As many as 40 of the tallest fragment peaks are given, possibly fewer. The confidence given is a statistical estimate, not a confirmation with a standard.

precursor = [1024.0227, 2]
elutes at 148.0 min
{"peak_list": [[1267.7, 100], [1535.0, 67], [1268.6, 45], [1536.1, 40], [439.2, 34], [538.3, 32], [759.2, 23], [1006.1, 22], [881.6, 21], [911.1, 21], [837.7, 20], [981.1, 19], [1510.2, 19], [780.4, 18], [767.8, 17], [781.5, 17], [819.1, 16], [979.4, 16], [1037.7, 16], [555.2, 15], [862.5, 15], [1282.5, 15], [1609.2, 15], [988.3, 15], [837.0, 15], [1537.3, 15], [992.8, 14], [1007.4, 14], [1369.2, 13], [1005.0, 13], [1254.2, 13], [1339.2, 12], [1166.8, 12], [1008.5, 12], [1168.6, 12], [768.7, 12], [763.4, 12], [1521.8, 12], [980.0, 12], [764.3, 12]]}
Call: LINGDPAVTEGE(+14.02)EGLVYTR
Match confidence: 70%
Competing matches: LINGDPAVTEGEE(+14.02)GLVYTR (10%); LINGDPAVTE(+14.02)GEEGLVYTR (5%)
Same sequence; the site is what is uncertain.
Neutral mass: 2046.031 Da
Ions assigned (top candidate): 439.2 -> y3 | 538.3 -> y4 | 837.7 -> y7 | 1037.7 -> y9 | 1166.8 -> y10 | 1267.7 -> y11 | 1535.0 -> y14 | 911.1 -> y17(2+) | 780.4 -> b8 | 881.6 -> b9 | 759.2 -> y14-18(2+) | 763.4 -> b8-17 | 1268.6 -> y11 iso1 | 1536.1 -> y14 iso1

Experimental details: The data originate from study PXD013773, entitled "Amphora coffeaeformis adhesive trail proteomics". This sample is of Amphora coffeiformis origin. Proteins were cut into peptides with trypsin. Fragment tolerance: 0.5 m/z.